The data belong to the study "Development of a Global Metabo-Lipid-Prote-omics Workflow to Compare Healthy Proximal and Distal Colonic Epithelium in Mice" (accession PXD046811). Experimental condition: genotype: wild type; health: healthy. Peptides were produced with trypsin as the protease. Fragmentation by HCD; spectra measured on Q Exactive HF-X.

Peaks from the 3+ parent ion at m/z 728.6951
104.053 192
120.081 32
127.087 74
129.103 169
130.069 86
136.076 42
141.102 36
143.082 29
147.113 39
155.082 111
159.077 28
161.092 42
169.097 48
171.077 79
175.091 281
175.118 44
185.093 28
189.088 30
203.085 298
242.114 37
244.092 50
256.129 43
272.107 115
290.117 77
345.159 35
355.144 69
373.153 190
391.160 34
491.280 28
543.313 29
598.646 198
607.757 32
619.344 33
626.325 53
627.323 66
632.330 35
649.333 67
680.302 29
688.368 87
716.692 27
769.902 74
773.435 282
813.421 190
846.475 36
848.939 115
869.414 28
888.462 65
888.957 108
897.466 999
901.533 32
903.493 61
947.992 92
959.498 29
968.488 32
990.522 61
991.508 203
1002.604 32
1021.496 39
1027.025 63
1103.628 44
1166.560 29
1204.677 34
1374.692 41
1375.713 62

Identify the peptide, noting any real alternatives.
MASTPASYGNTTTKPMGLLSR
Confidence: very strong, 99%

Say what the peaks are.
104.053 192 imm(M)
120.081 32 unknown
127.087 74 unknown
129.103 169 unknown
130.069 86 unknown
136.076 42 imm(Y)
141.102 36 int(PA-CO)
143.082 29 unknown
147.113 39 unknown
155.082 111 unknown
159.077 28 int(AS)
161.092 42 int(ST-CO)
169.097 48 int(PA)
171.077 79 int(ST-H2O)
175.091 281 a2
175.118 44 y1
185.093 28 unknown
189.088 30 int(ST)
203.085 298 b2
242.114 37 unknown
244.092 50 unknown
256.129 43 int(PAS)
272.107 115 b3-H2O
290.117 77 b3
345.159 35 unknown
355.144 69 unknown
373.153 190 b4-H2O
391.160 34 b4
491.280 28 unknown
543.313 29 y10-H2O++
598.646 198 unknown
607.757 32 unknown
619.344 33 unknown
626.325 53 unknown
627.323 66 unknown
632.330 35 y18+++
649.333 67 unknown
680.302 29 unknown
688.368 87 y13++
716.692 27 unknown
769.902 74 y14++
773.435 282 y7
813.421 190 y15++
846.475 36 unknown
848.939 115 y16++
869.414 28 unknown
888.462 65 y17-H2O++
888.957 108 y17-NH3++
897.466 999 y17++
901.533 32 y8
903.493 61 unknown
947.992 92 y18++
959.498 29 unknown
968.488 32 unknown
990.522 61 unknown
991.508 203 y19++
1002.604 32 unknown
1021.496 39 unknown
1027.025 63 y20++
1103.628 44 y10
1166.560 29 unknown
1204.677 34 y11
1374.692 41 unknown
1375.713 62 unknown
Apparently also in the isolation window: GPLTDVKVPSAESGGGLQSSAVK [z=3] - y1 147.11, b2 155.08, y5 491.28, y6 619.34, y10 903.49, y11 990.52, y15 1374.69